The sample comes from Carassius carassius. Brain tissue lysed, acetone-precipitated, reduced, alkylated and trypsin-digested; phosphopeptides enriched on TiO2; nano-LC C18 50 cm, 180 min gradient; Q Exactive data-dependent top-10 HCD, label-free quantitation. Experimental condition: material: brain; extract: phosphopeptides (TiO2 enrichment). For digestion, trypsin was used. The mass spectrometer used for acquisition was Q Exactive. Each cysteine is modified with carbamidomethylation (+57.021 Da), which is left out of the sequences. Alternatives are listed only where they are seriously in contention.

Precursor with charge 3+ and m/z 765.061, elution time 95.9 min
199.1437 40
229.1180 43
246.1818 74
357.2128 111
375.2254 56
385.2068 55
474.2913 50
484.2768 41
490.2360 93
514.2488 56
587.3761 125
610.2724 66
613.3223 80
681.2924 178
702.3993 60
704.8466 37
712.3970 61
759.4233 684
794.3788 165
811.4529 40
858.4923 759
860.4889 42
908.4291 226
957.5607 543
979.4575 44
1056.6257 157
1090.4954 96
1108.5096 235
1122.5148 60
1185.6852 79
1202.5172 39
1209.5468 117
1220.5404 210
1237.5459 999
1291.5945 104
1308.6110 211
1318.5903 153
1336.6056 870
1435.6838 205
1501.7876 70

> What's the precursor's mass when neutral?
Using (m/z − 1.00728) × 3, the mass is 2292.161 Da.

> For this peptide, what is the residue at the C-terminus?
K, that is, lysine.

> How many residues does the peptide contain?
Number of residues: 21.

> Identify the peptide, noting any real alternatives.
DGEKNHINAEEVVVGDLVEVK, 0.99

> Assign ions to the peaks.
199.1437 [VV internal], 229.1180 [EV internal], 246.1818 [y2], 357.2128 [y3-H2O], 375.2254 [y3], 385.2068 [VGDL internal], 474.2913 [y4], 490.2360 [b9²⁺], 587.3761 [y5], 610.2724 [b11-H2O²⁺], 681.2924 [b6], 702.3993 [y6], 759.4233 [y7], 794.3788 [b7], 858.4923 [y8], 908.4291 [b8], 957.5607 [y9], 979.4575 [b9], 1056.6257 [y10], 1090.4954 [b10-H2O], 1108.5096 [b10], 1185.6852 [y11], 1209.5468 [a11], 1237.5459 [b11], 1308.6110 [a12], 1318.5903 [b12-H2O], 1336.6056 [b12], 1435.6838 [b13]

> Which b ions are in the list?
b6, b7, b8, b9, b10, b11, b12 and b13.